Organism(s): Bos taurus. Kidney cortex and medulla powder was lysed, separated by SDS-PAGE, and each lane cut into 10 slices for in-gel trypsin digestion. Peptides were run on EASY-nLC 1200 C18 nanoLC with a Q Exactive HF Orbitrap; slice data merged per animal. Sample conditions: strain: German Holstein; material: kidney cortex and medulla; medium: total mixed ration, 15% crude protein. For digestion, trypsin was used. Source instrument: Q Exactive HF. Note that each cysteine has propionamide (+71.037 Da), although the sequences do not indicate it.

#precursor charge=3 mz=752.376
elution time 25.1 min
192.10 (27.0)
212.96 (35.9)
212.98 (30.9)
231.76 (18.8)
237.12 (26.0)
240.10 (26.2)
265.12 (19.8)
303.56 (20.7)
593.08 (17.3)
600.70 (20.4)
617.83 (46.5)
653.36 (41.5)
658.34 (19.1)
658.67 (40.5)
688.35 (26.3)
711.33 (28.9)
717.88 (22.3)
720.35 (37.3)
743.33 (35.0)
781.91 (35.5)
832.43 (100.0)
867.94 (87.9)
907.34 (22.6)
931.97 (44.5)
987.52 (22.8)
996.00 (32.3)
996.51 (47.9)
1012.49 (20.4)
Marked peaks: y12++ (617.83), y13++ +A (653.36), y14++ +E (717.88), y15++ +Q (781.91), y16++ +T (832.43), y17++ +A (867.94), y18++ +Q (931.97), y19++ +Q (996.00), b2 +YT (265.12), a2 (237.12), y19++ 13C (996.51)
Top candidate: YTQQATQEAPRPGQGSVPSPR, fairly high, 90%
Mods: none
Monoisotopic mass: 2254.1091 Da
Intensity explained: 53%
Cleavages seen: 8 of 20
Organism: Bos taurus
Residues whose order the peaks leave open: Y1-T2, P10-R21